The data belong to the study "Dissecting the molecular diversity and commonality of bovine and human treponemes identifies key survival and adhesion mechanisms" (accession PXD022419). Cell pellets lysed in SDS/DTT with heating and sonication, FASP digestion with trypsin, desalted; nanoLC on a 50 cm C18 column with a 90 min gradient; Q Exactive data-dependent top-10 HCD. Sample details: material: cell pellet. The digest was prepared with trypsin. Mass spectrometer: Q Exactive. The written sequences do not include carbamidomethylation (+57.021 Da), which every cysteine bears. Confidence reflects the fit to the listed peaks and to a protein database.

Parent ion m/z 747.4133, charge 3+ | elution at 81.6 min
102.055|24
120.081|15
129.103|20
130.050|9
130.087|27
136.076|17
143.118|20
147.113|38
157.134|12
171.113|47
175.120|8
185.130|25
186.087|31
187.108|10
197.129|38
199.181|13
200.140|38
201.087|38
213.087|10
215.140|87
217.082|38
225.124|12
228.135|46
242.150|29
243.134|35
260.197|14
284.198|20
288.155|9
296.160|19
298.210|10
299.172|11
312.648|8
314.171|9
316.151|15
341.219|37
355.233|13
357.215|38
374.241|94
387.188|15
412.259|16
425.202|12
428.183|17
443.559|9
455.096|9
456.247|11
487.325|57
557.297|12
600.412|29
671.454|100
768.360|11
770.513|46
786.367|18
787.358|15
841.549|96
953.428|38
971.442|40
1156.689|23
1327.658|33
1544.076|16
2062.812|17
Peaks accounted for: {"147.113": "y1 +K", "260.197": "y2 +I", "374.241": "y3 +N", "487.325": "y4 +I", "600.412": "y5 +L", "671.454": "y6 +A", "770.513": "y7 +V", "841.549": "y8 +A", "1156.689": "y11 +TDV", "243.134": "b2 +EL", "314.171": "b3 +A", "786.367": "b8", "971.442": "b10 +NA", "129.103": "y1-H2O", "130.087": "y1-NH3", "357.215": "y3-NH3", "225.124": "b2-H2O", "296.160": "b3-H2O", "425.202": "b4-H2O", "768.360": "b8-H2O", "953.428": "b10-H2O", "102.055": "a1", "215.140": "a2", "143.118": "internal VA-CO", "157.134": "internal LA-CO", "171.113": "internal VA", "185.130": "internal LA", "186.087": "internal NA", "200.140": "internal IN-CO", "201.087": "internal AE", "217.082": "internal TD", "228.135": "internal IN", "242.150": "internal AVA", "284.198": "internal VAL", "298.210": "internal ALI", "299.172": "internal NAI", "316.151": "internal TDV", "341.219": "internal LIN", "355.233": "internal AVAL", "387.188": "internal TDVA", "412.259": "internal ALIN"}
Best match: ELAETGNANAITDVAVALINIK (confidence 0.99)
Modified residues: none
Elemental formula: C97H166N26O34
Theoretical neutral mass: 2239.2060 Da
Explained intensity: 83%
Observed mass: 2239.218 Da
Residues whose order the peaks leave open: E1-L2, E4-A8, N9-A10, T12-V14